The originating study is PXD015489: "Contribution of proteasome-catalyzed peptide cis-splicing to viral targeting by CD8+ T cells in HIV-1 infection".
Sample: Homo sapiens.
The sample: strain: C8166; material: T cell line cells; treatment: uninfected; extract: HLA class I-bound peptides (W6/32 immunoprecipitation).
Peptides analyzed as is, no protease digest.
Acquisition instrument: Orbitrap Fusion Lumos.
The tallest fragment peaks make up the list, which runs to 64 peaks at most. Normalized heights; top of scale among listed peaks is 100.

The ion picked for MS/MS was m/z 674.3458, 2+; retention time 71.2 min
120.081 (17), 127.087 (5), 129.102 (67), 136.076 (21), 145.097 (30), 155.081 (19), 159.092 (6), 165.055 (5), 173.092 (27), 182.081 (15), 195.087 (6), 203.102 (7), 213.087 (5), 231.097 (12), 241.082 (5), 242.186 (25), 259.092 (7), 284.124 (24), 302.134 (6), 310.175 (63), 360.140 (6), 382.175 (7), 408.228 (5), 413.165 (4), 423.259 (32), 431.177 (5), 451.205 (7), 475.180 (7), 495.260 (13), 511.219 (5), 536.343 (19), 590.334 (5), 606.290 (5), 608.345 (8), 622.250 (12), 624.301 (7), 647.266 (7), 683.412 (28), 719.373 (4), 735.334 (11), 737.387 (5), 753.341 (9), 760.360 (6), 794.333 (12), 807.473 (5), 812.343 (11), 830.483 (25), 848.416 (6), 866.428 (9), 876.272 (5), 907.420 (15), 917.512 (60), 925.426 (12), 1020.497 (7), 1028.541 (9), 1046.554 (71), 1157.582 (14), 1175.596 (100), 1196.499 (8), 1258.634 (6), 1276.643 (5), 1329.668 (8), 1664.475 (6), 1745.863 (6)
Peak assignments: y1 182.081 | y2 310.175 | y3 423.259 | y4 536.343 | y5 683.412 | y6 830.483 | y7 917.512 | y8 1046.554 | y9 1175.596 | y10 1276.643 | b2 173.092 | b3 302.134 | b4 431.177 | b7 812.343 | b8 925.426 | y8-H2O 1028.541 | y9-H2O 1157.582 | y10-H2O 1258.634 | b2-H2O 155.081 | b3-H2O 284.124 | b4-H2O 413.165 | b6-H2O 647.266 | b7-H2O 794.333 | b8-H2O 907.420 | b9-H2O 1020.497 | a2 145.097 | int. TE-CO 203.102 | int. TE-H2O 213.087 | int. TE 231.097 | int. EE-H2O 241.082 | int. LK 242.186 | int. EE 259.092 | int. TEE 360.140 | int. SFF 382.175 | int. FFI 408.228 | int. SFFI 495.260 | int. ESFF 511.219 | imm. F 120.081 | imm. Y 136.076
Candidate: ATEESFFILKY [0.99]
Molecular formula: C65H94N12O19
Monoisotopic mass: 1346.6758 Da
Precursor mass error: +0.9 ppm
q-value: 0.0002
Protein match: Coatomer subunit beta' (COPB2, P35606)
Species: Homo sapiens